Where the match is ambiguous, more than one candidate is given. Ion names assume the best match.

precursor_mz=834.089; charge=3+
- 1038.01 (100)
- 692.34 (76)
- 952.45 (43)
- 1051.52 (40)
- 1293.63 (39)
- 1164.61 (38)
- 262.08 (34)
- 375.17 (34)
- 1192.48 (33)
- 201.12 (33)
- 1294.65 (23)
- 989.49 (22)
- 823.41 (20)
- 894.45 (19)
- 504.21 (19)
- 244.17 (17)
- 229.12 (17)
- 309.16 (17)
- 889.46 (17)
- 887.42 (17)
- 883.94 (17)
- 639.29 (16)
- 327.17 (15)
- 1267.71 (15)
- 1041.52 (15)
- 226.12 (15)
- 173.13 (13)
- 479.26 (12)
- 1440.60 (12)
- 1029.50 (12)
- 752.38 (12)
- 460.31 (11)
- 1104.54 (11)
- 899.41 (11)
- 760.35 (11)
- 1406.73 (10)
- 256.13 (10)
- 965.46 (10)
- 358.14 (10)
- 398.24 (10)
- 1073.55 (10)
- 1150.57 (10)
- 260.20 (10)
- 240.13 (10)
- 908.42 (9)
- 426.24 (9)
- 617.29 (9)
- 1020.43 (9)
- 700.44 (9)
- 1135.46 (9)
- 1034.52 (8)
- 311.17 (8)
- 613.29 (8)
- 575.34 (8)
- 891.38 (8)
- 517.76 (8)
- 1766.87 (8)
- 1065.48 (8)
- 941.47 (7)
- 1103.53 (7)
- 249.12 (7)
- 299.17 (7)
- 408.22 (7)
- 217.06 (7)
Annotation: 260.20 -> y2 +IK; 460.31 -> y4 +SL; 575.34 -> y5 +D; 894.45 -> y8 +GFD; 1041.52 -> y9 +F; 1766.87 -> y16; 883.94 -> y16^2; 989.49 -> y18^2 +PN; 1038.01 -> y19^2 +P; 1150.57 -> y22^2 +GPA; 201.12 -> b2 +VT; 426.24 -> b5 +GPA; 1029.50 -> y19-NH3^2; 240.13 -> b3-H2O; 408.22 -> b5-H2O; 823.41 -> b17-H2O^2; 173.13 -> a2; 398.24 -> a5; 226.12 -> internal GPA; 256.13 -> internal TGP; 309.16 -> internal PPN; 311.17 -> internal NPV; 327.17 -> internal TGPA
Top hit: VTGPAPPNPVTSFGHFGFDDSLIK
Estimated confidence: fairly high
Chemical formula: C116H170N28O34; Explained intensity: 36%; Backbone bonds with an ion: 9 of 23; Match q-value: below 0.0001; Source protein: ATP-dependent RNA helicase DDX42 (A0A7M7G581); Location: 245-268

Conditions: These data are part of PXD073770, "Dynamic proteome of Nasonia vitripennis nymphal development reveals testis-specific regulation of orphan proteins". The sample is from Nasonia vitripennis. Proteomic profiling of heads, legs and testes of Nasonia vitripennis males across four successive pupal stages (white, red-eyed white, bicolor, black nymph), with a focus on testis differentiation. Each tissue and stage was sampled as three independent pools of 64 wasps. Protease for the digest: trypsin. Note that the instrument was Q Exactive HF.